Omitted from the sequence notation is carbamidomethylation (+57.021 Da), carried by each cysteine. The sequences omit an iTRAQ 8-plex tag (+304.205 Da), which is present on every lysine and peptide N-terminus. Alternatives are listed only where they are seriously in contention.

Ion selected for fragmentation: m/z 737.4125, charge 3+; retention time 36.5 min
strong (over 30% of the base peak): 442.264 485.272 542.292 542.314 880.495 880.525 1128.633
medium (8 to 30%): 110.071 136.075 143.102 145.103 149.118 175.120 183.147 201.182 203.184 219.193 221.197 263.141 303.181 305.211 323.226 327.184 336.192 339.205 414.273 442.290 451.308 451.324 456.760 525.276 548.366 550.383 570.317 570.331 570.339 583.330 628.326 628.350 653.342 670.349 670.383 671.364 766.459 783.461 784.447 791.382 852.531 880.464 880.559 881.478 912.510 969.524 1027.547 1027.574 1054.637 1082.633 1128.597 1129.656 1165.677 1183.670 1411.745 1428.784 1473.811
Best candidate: HQTLQGLTFPLQPAAQR
Certainty: secure
Modified residues: only the fixed ones | Theoretical neutral mass: 2209.2274 Da | Precursor error: -5.3 ppm | Matched intensity: 50% | Bond coverage: 13 of 16 | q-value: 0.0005 | Species: Felis catus | Precursor neutral mass: 2209.216 Da
What each peak is: {"y8+": 880.495, "y5+": 542.314, "b6++": 485.272, "b1+": 442.264, "y10+": 1128.633, "y9+": 1027.574, "y7+": 783.461, "b6+": 969.524, "y1+": 175.120, "b3++": 336.192, "b8-H2O++": 583.330, "whole tag": 305.211, "b4+": 784.447, "y6-NH3+": 653.342, "y5-NH3++": 263.141, "b7+": 1082.633, "y5-NH3+": 525.276, "b8+": 1183.670, "b5+": 912.510, "b2+": 570.331, "b4-H2O+": 766.459, "b8-H2O+": 1165.677, "b5++": 456.760, "y2+": 303.181, "b3-H2O++": 327.184, "imm(H)": 110.071, "a1+": 414.273}

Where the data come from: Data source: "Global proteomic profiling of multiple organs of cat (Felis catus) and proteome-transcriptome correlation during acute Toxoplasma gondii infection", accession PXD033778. Organism of origin: Felis catus. Experimental condition: time: 7 days post-infection. Digestion was done with trypsin. MS instrument: TripleTOF 5600.